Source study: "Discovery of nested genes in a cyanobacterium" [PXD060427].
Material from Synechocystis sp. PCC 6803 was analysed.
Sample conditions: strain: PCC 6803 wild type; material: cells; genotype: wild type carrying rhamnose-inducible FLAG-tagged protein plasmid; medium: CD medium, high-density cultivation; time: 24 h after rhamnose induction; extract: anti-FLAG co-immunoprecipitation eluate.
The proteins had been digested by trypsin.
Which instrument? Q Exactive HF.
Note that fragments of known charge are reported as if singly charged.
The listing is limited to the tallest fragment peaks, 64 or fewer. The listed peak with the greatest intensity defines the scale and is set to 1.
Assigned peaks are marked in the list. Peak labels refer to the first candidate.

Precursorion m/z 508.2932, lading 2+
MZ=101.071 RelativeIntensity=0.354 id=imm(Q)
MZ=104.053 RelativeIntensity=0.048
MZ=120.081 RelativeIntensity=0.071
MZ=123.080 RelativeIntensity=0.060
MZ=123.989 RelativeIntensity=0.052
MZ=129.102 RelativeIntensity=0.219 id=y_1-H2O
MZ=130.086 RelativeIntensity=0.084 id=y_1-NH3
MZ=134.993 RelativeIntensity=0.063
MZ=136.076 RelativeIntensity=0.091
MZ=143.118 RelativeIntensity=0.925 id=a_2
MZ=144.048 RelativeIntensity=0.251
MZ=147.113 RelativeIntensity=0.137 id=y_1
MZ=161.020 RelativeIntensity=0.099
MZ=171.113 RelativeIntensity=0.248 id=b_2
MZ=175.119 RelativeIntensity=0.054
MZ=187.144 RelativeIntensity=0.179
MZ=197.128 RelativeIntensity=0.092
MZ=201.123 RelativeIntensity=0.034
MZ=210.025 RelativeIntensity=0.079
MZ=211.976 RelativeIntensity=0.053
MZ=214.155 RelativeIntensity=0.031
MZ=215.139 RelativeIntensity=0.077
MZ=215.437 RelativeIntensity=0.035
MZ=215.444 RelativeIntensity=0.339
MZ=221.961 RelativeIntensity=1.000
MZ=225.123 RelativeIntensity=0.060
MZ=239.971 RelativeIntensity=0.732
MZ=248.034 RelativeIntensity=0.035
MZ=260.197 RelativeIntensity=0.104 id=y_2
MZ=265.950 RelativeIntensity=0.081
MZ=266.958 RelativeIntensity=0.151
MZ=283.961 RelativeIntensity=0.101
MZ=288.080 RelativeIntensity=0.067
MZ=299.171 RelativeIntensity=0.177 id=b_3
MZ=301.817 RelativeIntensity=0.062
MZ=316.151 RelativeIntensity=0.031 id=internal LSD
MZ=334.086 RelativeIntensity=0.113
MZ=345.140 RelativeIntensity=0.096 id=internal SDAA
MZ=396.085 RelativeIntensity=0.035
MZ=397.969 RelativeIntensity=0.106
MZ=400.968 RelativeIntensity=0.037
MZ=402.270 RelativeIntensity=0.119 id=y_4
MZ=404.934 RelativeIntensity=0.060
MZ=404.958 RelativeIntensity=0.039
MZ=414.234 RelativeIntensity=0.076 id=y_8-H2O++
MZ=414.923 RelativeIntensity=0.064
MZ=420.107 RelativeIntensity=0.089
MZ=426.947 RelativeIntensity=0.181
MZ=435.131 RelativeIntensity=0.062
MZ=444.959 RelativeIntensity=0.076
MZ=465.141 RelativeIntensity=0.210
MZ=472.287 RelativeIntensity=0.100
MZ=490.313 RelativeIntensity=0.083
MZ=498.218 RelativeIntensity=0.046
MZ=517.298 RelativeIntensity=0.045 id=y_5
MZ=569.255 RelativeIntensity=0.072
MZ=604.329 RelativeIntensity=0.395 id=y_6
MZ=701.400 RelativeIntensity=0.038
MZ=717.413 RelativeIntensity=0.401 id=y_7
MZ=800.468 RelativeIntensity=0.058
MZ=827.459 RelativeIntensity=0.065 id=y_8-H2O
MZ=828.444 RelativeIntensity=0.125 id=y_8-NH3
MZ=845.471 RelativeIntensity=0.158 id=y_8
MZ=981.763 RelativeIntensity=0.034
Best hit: GIQLSDAALK - secure
Mods: none
Mass error: +0.9 ppm
Bonds covered: 7 of 9
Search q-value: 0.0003
Protein: Uncharacterized protein slr1417 (slr1417, P72731)
Location: 11-20
Species: Synechocystis sp.
Neutral mass: 1014.572 Da
Order taken from the database: G1-I2